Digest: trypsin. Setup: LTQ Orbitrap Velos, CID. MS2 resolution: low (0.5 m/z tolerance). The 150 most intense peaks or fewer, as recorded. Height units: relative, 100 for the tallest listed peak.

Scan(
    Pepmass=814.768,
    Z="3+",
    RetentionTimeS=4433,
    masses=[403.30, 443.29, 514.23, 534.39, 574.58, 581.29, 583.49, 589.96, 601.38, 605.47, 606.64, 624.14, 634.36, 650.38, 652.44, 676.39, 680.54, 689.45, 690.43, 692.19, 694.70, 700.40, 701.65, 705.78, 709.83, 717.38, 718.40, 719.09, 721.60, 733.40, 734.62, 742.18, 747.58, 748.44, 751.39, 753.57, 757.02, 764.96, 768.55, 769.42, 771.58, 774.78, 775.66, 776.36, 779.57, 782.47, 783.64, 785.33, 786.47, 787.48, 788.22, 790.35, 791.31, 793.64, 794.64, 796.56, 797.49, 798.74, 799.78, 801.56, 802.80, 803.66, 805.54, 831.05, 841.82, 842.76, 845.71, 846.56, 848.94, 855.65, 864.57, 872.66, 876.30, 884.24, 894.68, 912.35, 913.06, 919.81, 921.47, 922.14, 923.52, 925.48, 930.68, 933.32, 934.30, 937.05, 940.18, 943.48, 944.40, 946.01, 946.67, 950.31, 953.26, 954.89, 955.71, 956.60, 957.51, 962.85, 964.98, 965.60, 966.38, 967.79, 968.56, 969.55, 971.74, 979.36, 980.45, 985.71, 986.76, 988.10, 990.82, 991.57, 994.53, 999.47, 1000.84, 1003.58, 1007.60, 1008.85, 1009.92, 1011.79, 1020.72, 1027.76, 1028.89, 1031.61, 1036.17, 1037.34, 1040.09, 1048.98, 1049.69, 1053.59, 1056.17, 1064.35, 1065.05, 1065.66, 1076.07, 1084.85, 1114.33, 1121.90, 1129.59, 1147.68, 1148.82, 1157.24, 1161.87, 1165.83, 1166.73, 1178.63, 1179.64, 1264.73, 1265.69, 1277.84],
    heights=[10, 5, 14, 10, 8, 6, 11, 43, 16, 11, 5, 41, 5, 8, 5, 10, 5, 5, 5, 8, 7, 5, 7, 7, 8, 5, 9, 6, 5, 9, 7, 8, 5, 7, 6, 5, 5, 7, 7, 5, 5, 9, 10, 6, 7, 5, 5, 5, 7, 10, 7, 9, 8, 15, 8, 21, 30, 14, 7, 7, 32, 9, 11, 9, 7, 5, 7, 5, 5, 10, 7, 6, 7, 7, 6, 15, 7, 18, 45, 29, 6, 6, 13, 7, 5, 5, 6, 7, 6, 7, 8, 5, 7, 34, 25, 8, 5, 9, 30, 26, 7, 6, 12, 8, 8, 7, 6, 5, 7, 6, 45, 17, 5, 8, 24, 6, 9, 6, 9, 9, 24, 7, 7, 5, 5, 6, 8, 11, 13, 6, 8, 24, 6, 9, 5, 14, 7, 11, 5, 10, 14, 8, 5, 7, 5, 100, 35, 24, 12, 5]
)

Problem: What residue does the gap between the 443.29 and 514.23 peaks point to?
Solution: The observed gap, 70.94, agrees with the residue mass of alanine (A), 71.04.

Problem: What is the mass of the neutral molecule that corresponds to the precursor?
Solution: 2441.282 Da, calculated as (m/z − 1.00728) × 3.

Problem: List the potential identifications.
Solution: SILEASPLPVGTVPIYEAAMGAQK, probability 99%

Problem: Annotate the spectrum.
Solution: y4 (403.30) | b4 (443.29) | b5 (514.23) | y5 (534.39) | b12(2+) (583.49) | y11(2+) (589.96) | b6 (601.38) | y6 (605.47) | y6 M+1 (606.64) | b13-18(2+) (624.14) | y7 (676.39) | y14(2+) (718.40) | y8-18 (787.48) | y8 (805.54) | b18(2+) (919.81) | y18(2+) (921.47) | b19(2+) (954.89) | y19(2+) (964.98) | y9 (968.56) | y9 M+1 (969.55) | y20(2+) (1000.84) | b10 (1007.60) | b20-18(2+) (1011.79) | b20(2+) (1020.72) | b21(2+) (1048.98) | b22(2+) (1084.85) | y22(2+) (1121.90) | b23(2+) (1148.82) | y11 (1178.63) | y11 M+1 (1179.64) | b13 (1264.73) | b13 M+1 (1265.69)